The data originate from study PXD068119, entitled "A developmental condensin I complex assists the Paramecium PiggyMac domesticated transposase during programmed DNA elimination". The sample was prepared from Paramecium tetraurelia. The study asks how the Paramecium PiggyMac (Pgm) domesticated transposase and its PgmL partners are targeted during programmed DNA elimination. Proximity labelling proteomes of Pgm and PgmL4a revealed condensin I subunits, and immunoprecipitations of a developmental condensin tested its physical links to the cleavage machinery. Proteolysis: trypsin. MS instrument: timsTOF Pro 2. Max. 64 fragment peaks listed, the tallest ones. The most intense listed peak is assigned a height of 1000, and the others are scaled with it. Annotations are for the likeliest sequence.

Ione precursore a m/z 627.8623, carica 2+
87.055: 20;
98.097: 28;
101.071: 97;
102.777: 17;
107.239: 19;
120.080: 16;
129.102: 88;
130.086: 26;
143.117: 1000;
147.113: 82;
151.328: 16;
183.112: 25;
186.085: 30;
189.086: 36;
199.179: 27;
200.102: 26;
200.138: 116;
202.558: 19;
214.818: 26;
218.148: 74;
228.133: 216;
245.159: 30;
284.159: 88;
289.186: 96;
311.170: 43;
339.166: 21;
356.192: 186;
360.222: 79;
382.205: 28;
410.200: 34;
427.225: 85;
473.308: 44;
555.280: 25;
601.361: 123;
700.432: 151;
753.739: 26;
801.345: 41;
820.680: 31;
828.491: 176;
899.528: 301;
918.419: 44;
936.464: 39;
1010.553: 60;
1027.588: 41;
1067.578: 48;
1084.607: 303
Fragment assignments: {"y1 +K": 147.113, "y2 +A": 218.148, "y3 +A": 289.186, "y4 +A": 360.222, "y5 +L": 473.308, "y6 +Q": 601.361, "y7 +V": 700.432, "y8 +Q": 828.491, "y9 +A": 899.528, "y10 +Q": 1027.588, "y11 +G": 1084.607, "b2 +[+57.0215]-LG": 228.133, "b3 +Q": 356.192, "b4 +A": 427.225, "y1-H2O": 129.102, "y1-NH3": 130.086, "y10-NH3": 1010.553, "y11-NH3": 1067.578, "b3-NH3": 339.166, "b4-NH3": 410.200, "a1": 143.117, "a2": 200.138, "internal GQ": 186.085, "internal QA": 200.102, "immonium Q": 101.071}
Best candidate: [+57.0215]-LGQAQVQLAAAK
Est. probability: 0.75